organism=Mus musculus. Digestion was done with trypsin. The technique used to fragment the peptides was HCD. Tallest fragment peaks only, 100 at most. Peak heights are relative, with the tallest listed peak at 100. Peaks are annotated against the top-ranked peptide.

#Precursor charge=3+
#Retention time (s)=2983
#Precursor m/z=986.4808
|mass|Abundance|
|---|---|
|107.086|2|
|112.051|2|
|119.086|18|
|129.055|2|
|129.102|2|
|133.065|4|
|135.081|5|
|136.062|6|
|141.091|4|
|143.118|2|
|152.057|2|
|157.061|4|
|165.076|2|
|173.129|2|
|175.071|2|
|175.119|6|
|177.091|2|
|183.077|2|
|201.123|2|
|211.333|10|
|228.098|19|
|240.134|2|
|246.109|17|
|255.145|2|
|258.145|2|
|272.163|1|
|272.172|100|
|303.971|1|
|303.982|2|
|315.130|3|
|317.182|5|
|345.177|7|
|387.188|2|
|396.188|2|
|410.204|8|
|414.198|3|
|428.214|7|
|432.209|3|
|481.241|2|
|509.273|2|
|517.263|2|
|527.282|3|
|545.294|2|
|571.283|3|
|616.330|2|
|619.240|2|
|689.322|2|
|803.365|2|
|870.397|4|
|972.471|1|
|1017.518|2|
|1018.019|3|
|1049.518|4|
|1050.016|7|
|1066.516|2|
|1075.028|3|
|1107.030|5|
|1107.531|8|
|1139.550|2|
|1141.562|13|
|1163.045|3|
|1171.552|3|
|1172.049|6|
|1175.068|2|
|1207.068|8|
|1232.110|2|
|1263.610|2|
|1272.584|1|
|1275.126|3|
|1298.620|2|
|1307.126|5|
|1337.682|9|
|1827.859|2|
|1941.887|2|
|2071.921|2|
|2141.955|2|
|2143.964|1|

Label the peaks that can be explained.
mz,ion
157.061,b2-H2O
173.129,int(SL-CO)
175.071,b2
175.119,y1
201.123,int(SL)
228.098,b3-H2O
240.134,int(EK-H2O)
246.109,b3
255.145,y2-NH3
258.145,int(EK)
272.163,int(SLA)
272.172,y2
317.182,a4
345.177,b4
387.188,int(EEK)
414.198,b5-H2O
432.209,b5
527.282,b6-H2O
545.294,b6
571.283,y11²⁺
616.330,b7
689.322,y7
803.365,y8
1017.518,y20-CH4SO²⁺
1018.019,y20-CH4SO²⁺ iso1
1049.518,y20²⁺
1050.016,y20²⁺ iso1
1075.028,y21-CH4SO²⁺
1107.030,y21²⁺
1107.531,y21²⁺ iso1
1139.550,y22-CH4SO²⁺
1141.562,y11
1163.045,y22-NH3²⁺
1171.552,y22²⁺
1172.049,y22²⁺ iso1
1263.610,y24²⁺
1275.126,y25-CH4SO²⁺
1298.620,y25-NH3²⁺
1307.126,y25²⁺
1337.682,y13

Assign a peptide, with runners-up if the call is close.
SSAVSLAEN[+0.9840]GVM[+15.9949]AEEKPVPQLNGSTGDPR
Reliability: 90%

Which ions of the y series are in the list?
y1, y2, y7, y8, y11, y13, y20, y21, y22, y24 and y25.